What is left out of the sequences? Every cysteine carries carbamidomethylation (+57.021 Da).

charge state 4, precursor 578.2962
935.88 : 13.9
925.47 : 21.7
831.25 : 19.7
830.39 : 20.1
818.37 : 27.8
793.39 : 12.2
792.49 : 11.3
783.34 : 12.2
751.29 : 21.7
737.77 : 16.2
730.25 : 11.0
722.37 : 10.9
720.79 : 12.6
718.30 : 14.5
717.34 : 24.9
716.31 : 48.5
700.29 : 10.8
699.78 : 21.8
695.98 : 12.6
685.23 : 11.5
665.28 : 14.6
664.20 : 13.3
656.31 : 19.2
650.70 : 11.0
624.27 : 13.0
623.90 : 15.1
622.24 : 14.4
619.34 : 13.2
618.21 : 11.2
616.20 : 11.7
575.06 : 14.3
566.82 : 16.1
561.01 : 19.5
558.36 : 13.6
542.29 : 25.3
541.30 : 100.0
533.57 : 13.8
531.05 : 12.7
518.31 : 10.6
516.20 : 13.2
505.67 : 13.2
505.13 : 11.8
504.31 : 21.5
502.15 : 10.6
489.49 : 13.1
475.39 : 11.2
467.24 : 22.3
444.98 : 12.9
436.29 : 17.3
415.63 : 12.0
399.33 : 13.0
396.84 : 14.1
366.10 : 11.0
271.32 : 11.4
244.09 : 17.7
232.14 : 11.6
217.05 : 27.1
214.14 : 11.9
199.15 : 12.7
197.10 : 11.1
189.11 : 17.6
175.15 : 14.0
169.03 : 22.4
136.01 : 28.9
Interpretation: FPVPADKDHQDKNNYPGLVR (confidence 90%)
PTMs: none | Chemical formula: C103H156N30O31 | Monoisotopic mass: 2309.1553 Da | Precursor error: +0.2 ppm | Bonds covered: 5 of 19 | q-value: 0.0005 | Species: Trichodesmium erythraeum | Neutral mass: 2309.156 Da | Order not shown by the fragments: F1-D8, Q10-N13, N14-Y15, P16-V19
Peak labels: 136.01 is imm(Y), 175.15 is y1, 217.05 is a2, 504.31 is b9^2+, 541.30 is y5, 542.29 is y5 M+1, 720.79 is y12^2+, 818.37 is y7

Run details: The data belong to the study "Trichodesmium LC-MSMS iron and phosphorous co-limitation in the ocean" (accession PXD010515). Sample species: Trichodesmium erythraeum IMS101. Sample conditions: strain: IMS101. Proteolysis was carried out with trypsin. For these measurements the instrument was Orbitrap Fusion. Fragment masses are of low resolution, good to about 0.5 m/z.